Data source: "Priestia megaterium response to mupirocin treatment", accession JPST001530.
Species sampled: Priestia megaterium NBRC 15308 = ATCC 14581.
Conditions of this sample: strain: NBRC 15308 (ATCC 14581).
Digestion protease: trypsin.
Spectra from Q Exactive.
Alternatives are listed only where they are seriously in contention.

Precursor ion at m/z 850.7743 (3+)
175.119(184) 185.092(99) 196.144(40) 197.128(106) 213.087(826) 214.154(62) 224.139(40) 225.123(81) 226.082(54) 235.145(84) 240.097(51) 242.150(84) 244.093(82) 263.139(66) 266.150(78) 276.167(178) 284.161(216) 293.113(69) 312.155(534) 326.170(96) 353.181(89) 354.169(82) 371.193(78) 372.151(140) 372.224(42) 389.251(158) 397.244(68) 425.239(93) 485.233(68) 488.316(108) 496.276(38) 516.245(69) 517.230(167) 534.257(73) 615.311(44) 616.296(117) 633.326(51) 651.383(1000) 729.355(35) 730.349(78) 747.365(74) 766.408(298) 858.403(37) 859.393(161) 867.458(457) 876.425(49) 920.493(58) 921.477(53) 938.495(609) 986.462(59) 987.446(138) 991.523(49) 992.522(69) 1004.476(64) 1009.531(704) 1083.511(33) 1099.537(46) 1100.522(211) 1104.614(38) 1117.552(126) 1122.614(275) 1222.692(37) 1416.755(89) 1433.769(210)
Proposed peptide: QLEYVNEQLPDVLAATDYVITR [confident]
Mods: none; Formula: C114H180N28O38; Monoisotopic mass: 2549.3013 Da; Protein: UDP-N-acetylglucosamine--N-acetylmuramyl-(pentapeptide) pyrophosphoryl-undecaprenol N-acetylglucosamine transferase (murG, A0A0B6AZZ7); Residues: 240-261; Protein's organism: Priestia megaterium; Observed mass: 2549.301 Da; Residues the ladder does not order: Q1-L2, E7-Q8, P10-V12
Annotated peaks: y1 = 175.12 | int. PD-CO = 185.09 | int. PD = 213.09 | a2 = 214.15 | b2-H2O = 224.14 | b2-NH3 = 225.12 | int. NE-H2O = 226.08 | int. YV-CO = 235.15 | b2 = 242.15 | int. NE = 244.09 | int. YV = 263.14 | y2 = 276.17 | int. EY = 293.11 | int. PDV = 312.16 | int. LPD = 326.17 | b3-H2O = 353.18 | b3-NH3 = 354.17 | b3 = 371.19 | int. NEQ = 372.15 | y3-NH3 = 372.22 | y3 = 389.25 | int. LPDV = 425.24 | int. NEQL = 485.23 | y4 = 488.32 | int. PDVLA = 496.28 | b4-H2O = 516.25 | b4-NH3 = 517.23 | b4 = 534.26 | b5-H2O = 615.31 | b5-NH3 = 616.30 | b5 = 633.33 | y5 = 651.38 | b6-H2O = 729.36 | b6 = 747.37 | y6 = 766.41 | b7-H2O = 858.40 | y7 = 867.46 | y8-NH3 = 921.48 | y8 = 938.50 | b8-H2O = 986.46 | b8-NH3 = 987.45 | y9-H2O = 991.52 | b8 = 1004.48 | y9 = 1009.53 | b9-H2O = 1099.54 | b9-NH3 = 1100.52 | y10-H2O = 1104.61 | b9 = 1117.55 | y10 = 1122.61 | y13 = 1433.77